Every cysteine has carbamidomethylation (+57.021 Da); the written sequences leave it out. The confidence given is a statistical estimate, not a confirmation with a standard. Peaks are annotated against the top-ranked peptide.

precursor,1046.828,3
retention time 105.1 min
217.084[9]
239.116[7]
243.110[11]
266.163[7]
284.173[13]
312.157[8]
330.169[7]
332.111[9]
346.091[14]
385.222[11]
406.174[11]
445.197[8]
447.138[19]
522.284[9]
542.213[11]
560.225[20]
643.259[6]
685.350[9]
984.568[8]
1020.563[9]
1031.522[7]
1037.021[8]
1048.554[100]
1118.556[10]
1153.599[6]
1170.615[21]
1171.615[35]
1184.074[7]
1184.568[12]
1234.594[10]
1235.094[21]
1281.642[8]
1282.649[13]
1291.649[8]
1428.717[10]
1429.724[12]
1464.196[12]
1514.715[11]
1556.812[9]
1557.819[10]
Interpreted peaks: 266.163 [y2-H2O], 284.173 [y2], 312.157 [b3-H2O], 330.169 [b3], 332.111 [int. TDD], 346.091 [int. DDD], 385.222 [y3], 445.197 [b4], 447.138 [int. TDDD], 522.284 [y4], 542.213 [b5-H2O], 560.225 [b5], 685.350 [y5], 1153.599 [y9-NH3], 1170.615 [y9], 1281.642 [y10-NH3]
Best match: ITDDDLTMYWDDVKEQPFLQYHTHK (very likely)
Chemical formula: C142H204N34O45S | Cleavages seen: 8 of 24 | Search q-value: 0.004 | Order taken from the database: I1-D3, L6-Q16, P17-Q20, H24-K25

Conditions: The analysed material came from Bombyx mori. Experimental condition: material: whole animal; time: egg, freshly laid (white); stage: egg. For digestion, trypsin was used. Run on Orbitrap Exploris 480, fragmented with HCD.